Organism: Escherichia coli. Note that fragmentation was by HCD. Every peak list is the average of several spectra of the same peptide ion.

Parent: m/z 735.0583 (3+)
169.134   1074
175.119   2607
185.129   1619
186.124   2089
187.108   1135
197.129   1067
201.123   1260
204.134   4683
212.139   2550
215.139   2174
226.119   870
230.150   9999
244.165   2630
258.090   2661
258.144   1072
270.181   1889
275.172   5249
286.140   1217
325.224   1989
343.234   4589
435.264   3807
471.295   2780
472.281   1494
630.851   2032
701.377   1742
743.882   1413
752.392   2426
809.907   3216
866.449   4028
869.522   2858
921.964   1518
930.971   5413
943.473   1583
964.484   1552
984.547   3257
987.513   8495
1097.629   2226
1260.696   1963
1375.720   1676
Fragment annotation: 204.134 y2 | 275.172 y3 | 471.295 y5 | 869.522 y8 | 435.264 y8^2 | 984.547 y9 | 1097.629 y10 | 1260.696 y11 | 630.851 y11^2 | 1375.720 y12 | 752.392 y13^2 | 809.907 y14^2 | 866.449 y15^2 | 930.971 y16^2 | 987.513 y17^2 | 701.377 y18^3 | 230.150 b2 | 343.234 b3 | 472.281 b4 | 943.473 b8 | 186.124 y2-18 | 187.108 y2-17 | 258.144 y3-17 | 743.882 y13-17^2 | 921.964 y16-18^2 | 212.139 b2-18 | 325.224 b3-18 | 169.134 int(PV-28) | 197.129 int(PV)
Top hit: TKIELDQDYIDERLPVAGK (prob. 99%)
Modified residues: none | Chemical formula: C97H159N25O33 | Monoisotopic mass: 2202.1532 Da | Bond coverage: 14 of 18 | Source protein: tRNA/tmRNA (uracil-C(5))-methyltransferase (trmA, P23003) | Residues: 159-177 | Taxon: Escherichia coli | Residues whose order the peaks leave open: E12-L14, P15-V16, G18-K19